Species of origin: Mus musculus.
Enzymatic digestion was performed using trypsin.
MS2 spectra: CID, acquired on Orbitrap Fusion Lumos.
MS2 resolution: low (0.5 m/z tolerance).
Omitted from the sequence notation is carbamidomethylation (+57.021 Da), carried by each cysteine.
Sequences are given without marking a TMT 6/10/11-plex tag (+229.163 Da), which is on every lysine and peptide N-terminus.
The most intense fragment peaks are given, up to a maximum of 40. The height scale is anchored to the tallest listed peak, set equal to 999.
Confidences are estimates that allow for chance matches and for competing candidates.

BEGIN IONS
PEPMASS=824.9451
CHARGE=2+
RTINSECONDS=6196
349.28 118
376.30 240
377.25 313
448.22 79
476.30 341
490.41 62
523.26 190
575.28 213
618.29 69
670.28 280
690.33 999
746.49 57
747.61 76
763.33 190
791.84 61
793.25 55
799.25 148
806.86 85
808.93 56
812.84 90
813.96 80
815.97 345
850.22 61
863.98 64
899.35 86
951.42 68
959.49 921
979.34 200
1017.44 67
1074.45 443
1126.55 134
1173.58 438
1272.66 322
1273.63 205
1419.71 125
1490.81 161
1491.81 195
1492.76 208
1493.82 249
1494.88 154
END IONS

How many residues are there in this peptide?
The peptide is 9 residues long.

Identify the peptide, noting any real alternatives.
- FVVDCEFFK (secure)

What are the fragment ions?
- b4, 690.33
- y5, 959.49
- y6, 1074.45
- y7, 1173.58
- prec-H2O++, 815.97
- b2, 476.30
- y8, 1272.66
- b1, 377.25
- y3, 670.28
- y1, 376.30
- b3, 575.28
- b8, 1273.63
- b6, 979.34
- y2, 523.26
- b7, 1126.55
- a1, 349.28
- a2, 448.22
- a6, 951.42

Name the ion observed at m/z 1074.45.
The ion y6 accounts for m/z 1074.45: the last 6 residues (DCEFFK), charge 1+.

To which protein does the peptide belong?
GPI inositol-deacylase (Pgap1, Q3UUQ7), residues 451 to 459.

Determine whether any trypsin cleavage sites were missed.
The peptide contains none.

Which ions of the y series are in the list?
y1, y2, y3, y5, y6, y7 and y8.